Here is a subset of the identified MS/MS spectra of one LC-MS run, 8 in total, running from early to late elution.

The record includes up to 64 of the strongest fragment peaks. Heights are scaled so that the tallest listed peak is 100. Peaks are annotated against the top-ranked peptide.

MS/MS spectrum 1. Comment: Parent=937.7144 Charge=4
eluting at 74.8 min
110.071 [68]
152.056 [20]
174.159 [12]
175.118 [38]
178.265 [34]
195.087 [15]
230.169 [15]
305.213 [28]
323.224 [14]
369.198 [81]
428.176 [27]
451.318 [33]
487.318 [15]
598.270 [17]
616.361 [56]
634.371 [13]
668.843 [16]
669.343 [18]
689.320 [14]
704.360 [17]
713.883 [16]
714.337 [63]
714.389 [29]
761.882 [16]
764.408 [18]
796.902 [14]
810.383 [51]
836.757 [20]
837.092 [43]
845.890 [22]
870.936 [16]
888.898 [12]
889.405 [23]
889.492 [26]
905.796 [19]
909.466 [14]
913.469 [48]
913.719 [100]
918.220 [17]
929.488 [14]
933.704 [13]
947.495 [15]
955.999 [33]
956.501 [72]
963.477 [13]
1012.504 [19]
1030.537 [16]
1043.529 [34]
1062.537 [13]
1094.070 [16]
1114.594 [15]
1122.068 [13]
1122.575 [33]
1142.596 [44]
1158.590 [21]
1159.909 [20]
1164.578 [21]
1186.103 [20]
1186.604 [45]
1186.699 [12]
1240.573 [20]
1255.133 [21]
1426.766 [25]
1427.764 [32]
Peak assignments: y1+ at 175.118, y3+ at 369.198, y8+ at 810.383, y11+ at 1426.766, y11++ at 713.883, y12++ at 764.408, y16++ at 955.999, y20++ at 1122.068, y22++ at 1186.103, y23+++ at 836.757, b3+ at 714.337, b8+ at 1240.573, b9++ at 689.320, b14++ at 845.890, b24+++ at 1012.504, y16-NH3++ at 947.495, b2-H3PO4+ at 487.318, b3-H3PO4+ at 616.361, b6-H3PO4+ at 929.488, b7-H3PO4+ at 1043.529, b8-H3PO4+ at 1142.596, b10-H3PO4++ at 668.843, b11-H3PO4++ at 704.360, b14-H3PO4++ at 796.902, HG internal at 195.087, PSEN internal at 428.176, Imm-H at 110.071, whole tag at 305.213, b10-H3PO4++ 13C at 669.343, y23+++ 13C at 837.092, y16++ 13C at 956.501, y20++ 13C at 1122.575, y22++ 13C at 1186.604, y11+ 13C at 1427.764
Best hit: (+304.21)-S(+79.97)LEPSENVHGAGGAFPASQTPSK(+304.21)PASADGHR - 98%

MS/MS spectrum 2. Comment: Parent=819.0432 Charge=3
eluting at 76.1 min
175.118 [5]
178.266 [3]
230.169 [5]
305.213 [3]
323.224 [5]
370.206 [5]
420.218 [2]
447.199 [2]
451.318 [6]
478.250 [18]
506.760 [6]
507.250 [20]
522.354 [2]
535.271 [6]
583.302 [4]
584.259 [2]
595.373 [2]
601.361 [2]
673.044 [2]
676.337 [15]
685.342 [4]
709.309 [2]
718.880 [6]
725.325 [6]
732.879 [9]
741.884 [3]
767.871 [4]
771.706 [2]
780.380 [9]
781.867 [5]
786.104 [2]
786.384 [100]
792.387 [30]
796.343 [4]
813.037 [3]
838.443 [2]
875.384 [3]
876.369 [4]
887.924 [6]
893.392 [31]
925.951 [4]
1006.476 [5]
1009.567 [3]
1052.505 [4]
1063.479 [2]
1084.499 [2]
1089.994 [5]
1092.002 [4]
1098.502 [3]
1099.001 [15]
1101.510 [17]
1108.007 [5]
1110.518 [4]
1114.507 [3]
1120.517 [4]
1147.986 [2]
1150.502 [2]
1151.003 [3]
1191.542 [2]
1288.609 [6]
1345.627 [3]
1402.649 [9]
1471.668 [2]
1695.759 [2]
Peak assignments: y1+ at 175.118, y4+ at 420.218, y5+ at 507.250, y7+ at 709.309, y8+ at 796.343, y9+ at 893.392, y9++ at 447.199, y10+ at 1006.476, y11+ at 1120.517, y13+ at 1288.609, y14+ at 1345.627, y15+ at 1402.649, b2+ at 583.302, b3++ at 370.206, b7++ at 584.259, b10++ at 725.325, b11++ at 781.867, y9-H2O+ at 875.384, y9-NH3+ at 876.369, y16-H3PO4+ at 1471.668, y18-H3PO4++ at 887.924, b5-H3PO4++ at 478.250, b6-H3PO4++ at 506.760, b7-H3PO4++ at 535.271, b10-H3PO4++ at 676.337, b11-H3PO4++ at 732.879, b15-H3PO4++ at 925.951, p-H3PO4+++ at 786.384, p-H2O+++ at 813.037, whole tag at 305.213
Best hit: (+304.21)-YDRFS(+79.97)GGPANLPSSDSSGTR - 99%

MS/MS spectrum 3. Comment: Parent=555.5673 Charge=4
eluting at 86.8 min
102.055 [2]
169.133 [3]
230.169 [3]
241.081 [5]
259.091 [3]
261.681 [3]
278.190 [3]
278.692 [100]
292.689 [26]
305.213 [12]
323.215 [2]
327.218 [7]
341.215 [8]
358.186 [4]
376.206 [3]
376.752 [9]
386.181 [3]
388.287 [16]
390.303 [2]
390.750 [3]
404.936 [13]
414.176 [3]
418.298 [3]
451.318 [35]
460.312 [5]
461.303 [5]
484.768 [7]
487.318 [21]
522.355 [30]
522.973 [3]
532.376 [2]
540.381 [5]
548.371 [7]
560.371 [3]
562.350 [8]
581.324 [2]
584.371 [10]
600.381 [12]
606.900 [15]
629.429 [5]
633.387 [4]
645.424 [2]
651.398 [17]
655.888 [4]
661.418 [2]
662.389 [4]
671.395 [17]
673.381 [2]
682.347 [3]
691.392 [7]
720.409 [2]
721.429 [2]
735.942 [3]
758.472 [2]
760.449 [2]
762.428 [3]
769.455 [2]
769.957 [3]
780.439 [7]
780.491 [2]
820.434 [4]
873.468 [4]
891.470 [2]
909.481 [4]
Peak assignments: y1+ at 451.318, y2+ at 522.355, y2++ at 261.681, y3+ at 651.398, y4+ at 780.439, y5+ at 909.481, y6++ at 671.395, y8++ at 769.455, b1+ at 418.298, b3+ at 682.347, b6++ at 655.888, b7++ at 720.409, y3-H2O+ at 633.387, y4-H2O+ at 762.428, y5-H2O+ at 891.470, y6-H2O++ at 662.389, y8-H2O++ at 760.449, b2-H3PO4+ at 487.318, b3-H3PO4+ at 584.371, b5-H3PO4+ at 780.491, b6-H3PO4++ at 606.900, b8-H3PO4++ at 735.942, a1+ at 390.303, PVK(+304.21) internal at 629.429, VK(+304.21)E internal at 661.418, K(+304.21)EE-H2O internal at 673.381, K(+304.21)EE internal at 691.392, PVK(+304.21)E internal at 758.472, K(+304.21)EEE internal at 820.434, Imm-E at 102.055, whole tag at 305.213, y8++ 13C at 769.957
Best hit: (+304.21)-IS(+79.97)PPVK(+304.21)EEEAK(+304.21) - 98%

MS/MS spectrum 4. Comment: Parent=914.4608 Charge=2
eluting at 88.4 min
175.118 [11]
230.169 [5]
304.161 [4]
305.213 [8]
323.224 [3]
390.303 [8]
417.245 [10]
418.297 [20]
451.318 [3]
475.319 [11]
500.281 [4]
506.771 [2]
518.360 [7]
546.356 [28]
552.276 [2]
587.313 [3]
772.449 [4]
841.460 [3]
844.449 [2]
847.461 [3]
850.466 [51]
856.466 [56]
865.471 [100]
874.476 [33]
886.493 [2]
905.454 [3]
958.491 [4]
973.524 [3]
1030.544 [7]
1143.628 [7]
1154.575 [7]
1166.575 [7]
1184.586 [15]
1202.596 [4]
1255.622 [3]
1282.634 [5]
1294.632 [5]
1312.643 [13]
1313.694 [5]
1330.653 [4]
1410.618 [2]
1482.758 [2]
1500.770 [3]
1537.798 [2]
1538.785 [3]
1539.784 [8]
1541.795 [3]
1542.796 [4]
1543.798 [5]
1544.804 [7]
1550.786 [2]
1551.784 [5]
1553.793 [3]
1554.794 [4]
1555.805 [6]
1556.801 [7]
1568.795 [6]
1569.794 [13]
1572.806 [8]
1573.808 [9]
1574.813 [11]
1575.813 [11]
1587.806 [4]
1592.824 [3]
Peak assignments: y1+ at 175.118, y2+ at 304.161, y3+ at 417.245, y13+ at 1410.618, b1+ at 418.297, b2+ at 475.319, b3+ at 546.356, b5+ at 772.449, b6+ at 886.493, b7+ at 973.524, b8+ at 1030.544, b9+ at 1143.628, y4-H3PO4+ at 500.281, y5-H3PO4+ at 587.313, y8-H3PO4+ at 844.449, y9-H3PO4+ at 958.491, y11-H3PO4+ at 1184.586, y12-H3PO4+ at 1255.622, y13-H3PO4+ at 1312.643, b11-H3PO4+ at 1313.694, a1+ at 390.303, a3+ at 518.360, p-H3PO4++ at 865.471, p-H2O++ at 905.454, whole tag at 305.213
Best hit: (+304.21)-LGAPENSGIST(+79.97)LER - 85% / (+304.21)-LGAPENSGIS(+79.97)TLER - 15%

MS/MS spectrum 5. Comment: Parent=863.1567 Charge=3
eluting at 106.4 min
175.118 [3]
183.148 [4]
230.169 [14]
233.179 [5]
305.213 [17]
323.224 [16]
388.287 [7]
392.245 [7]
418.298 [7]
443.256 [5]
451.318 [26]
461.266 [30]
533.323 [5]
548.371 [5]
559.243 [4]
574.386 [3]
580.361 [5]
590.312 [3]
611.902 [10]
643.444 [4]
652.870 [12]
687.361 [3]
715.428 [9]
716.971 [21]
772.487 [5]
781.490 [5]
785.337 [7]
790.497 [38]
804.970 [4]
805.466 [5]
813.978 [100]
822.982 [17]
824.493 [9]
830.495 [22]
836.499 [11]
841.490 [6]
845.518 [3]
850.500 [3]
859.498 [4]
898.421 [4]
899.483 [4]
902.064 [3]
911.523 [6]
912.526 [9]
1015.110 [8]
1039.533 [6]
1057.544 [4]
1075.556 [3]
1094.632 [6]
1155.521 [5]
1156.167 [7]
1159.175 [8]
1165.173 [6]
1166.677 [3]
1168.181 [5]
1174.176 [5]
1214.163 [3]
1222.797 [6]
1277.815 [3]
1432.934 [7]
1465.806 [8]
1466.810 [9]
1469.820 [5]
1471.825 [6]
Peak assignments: y1+ at 451.318, y2+ at 580.361, y4+ at 790.497, y5+ at 1222.797, y5++ at 611.902, y7+ at 1432.934, y7++ at 716.971, y8++ at 781.490, y9++ at 845.518, y10++ at 902.064, y12++ at 1015.110, b1+ at 392.245, b2+ at 559.243, b4+ at 785.337, b5+ at 898.421, b7+ at 1155.521, b10++ at 899.483, y4-H2O+ at 772.487, b2-H3PO4+ at 461.266, b4-H3PO4+ at 687.361, b7-H3PO4+ at 1057.544, b10-H3PO4++ at 850.500, p-H3PO4+++ at 830.495, PIK(+304.21) internal at 643.444, whole tag at 305.213
Best hit: (+304.21)-SS(+79.97)PEIQEPIK(+304.21)PLEK(+304.21) - 99%

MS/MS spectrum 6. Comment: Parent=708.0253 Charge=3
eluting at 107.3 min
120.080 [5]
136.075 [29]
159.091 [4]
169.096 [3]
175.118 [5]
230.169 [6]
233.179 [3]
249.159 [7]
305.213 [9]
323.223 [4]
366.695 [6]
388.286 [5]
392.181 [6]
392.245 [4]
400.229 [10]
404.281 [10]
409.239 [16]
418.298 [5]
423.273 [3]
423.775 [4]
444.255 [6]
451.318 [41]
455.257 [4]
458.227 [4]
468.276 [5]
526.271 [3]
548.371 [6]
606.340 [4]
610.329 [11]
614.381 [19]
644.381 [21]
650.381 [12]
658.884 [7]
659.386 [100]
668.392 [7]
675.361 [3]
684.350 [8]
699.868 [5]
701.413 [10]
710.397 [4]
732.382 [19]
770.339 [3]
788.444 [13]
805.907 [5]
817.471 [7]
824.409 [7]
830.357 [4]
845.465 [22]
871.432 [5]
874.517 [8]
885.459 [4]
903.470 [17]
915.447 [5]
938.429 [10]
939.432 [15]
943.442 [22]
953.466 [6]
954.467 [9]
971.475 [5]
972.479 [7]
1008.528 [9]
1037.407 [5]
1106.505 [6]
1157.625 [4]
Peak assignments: y1+ at 451.318, y2+ at 614.381, y3+ at 701.413, y4+ at 788.444, y5+ at 903.470, y9++ at 675.361, b1+ at 392.245, b3+ at 606.340, b5+ at 830.357, b6+ at 943.442, b7+ at 1106.505, y5-H2O+ at 885.459, b5-H3PO4+ at 732.382, b6-H3PO4+ at 845.465, b7-H3PO4+ at 1008.528, a6+ at 915.447, YLD internal at 392.181, Imm-Y at 136.075, whole tag at 305.213
Best hit: (+304.21)-SVDS(+79.97)GIYLDSSYK(+304.21) - 95%

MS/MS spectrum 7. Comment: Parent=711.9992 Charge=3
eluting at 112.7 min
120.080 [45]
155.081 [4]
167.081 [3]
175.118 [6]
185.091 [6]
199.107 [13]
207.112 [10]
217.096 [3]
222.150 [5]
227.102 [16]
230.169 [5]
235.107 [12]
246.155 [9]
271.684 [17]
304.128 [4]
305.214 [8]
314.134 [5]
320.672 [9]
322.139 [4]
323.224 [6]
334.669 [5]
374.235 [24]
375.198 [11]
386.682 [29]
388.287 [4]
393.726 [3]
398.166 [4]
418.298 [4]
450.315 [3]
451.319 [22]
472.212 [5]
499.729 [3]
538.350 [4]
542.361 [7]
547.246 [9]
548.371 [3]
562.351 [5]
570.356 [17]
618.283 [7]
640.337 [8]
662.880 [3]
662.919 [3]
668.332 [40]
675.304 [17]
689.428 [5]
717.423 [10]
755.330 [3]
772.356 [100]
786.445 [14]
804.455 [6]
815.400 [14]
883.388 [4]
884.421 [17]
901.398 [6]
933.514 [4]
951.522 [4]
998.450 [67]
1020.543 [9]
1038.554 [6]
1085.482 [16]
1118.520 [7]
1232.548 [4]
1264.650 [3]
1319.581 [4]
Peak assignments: y1+ at 175.118, y2+ at 246.155, y3+ at 375.198, y5+ at 547.246, y6+ at 618.283, y7+ at 675.304, y8+ at 772.356, y8++ at 386.682, y9+ at 901.398, y10+ at 998.450, y10++ at 499.729, y11+ at 1085.482, y12+ at 1232.548, y13+ at 1319.581, b1+ at 472.212, b3+ at 668.332, b4+ at 815.400, y8-NH3+ at 755.330, y9-H2O+ at 883.388, b3-H3PO4+ at 570.356, b4-H3PO4+ at 717.423, b5-H3PO4+ at 804.455, b5-H2O+ at 884.421, b6-H3PO4+ at 951.522, b7-H3PO4+ at 1038.554, b7-H2O+ at 1118.520, b9-H3PO4+ at 1264.650, a3+ at 640.337, PG internal at 155.081, SP-H2O internal at 167.081, SP internal at 185.091, PE-CO internal at 199.107, FS-CO internal at 207.112, FS-H2O internal at 217.096, PE internal at 227.102, FS internal at 235.107, SFS-H2O internal at 304.128, SPE internal at 314.134, SFS internal at 322.139, PGAGD internal at 398.166, Imm-F at 120.080, whole tag at 305.214
Best hit: (+304.21)-S(+79.97)PVFSFSPEPGAGDEAR - 99%

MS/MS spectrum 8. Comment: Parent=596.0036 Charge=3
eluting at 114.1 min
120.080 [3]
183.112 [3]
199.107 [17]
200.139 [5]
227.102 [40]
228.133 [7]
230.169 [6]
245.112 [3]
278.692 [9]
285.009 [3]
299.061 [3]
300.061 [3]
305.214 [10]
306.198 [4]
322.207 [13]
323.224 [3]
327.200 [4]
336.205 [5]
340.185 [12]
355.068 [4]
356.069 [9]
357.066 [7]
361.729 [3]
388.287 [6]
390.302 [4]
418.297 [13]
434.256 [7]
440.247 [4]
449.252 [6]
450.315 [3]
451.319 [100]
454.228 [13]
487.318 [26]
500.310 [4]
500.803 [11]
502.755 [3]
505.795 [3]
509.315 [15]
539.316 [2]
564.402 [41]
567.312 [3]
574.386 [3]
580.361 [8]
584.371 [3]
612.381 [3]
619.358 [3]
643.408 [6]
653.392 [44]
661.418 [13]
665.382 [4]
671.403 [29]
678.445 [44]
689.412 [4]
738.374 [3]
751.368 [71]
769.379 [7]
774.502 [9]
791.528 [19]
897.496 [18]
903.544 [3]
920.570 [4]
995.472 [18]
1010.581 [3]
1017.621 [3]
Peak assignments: y1+ at 451.319, y2+ at 564.402, y3+ at 678.445, y4+ at 791.528, y5+ at 920.570, y6+ at 1017.621, y6++ at 509.315, b1+ at 418.297, b4+ at 769.379, b6+ at 995.472, y3-NH3+ at 661.418, y4-NH3+ at 774.502, y5-NH3+ at 903.544, y6-H2O++ at 500.310, y6-NH3++ at 500.803, b2-H3PO4+ at 487.318, b3-H3PO4+ at 584.371, b4-H3PO4+ at 671.403, b4-H2O+ at 751.368, b6-H3PO4+ at 897.496, b7-H3PO4+ at 1010.581, a1+ at 390.302, PE-CO internal at 199.107, LN-CO internal at 200.139, PE internal at 227.102, LN internal at 228.133, PEL internal at 340.185, PELN internal at 454.228, PELNL internal at 567.312, whole tag at 305.214
Best hit: (+304.21)-IS(+79.97)PSPELNLK(+304.21) - 98%

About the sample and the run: The sample: fraction: 1. For digestion, trypsin was used. Ion dissociation was performed by HCD.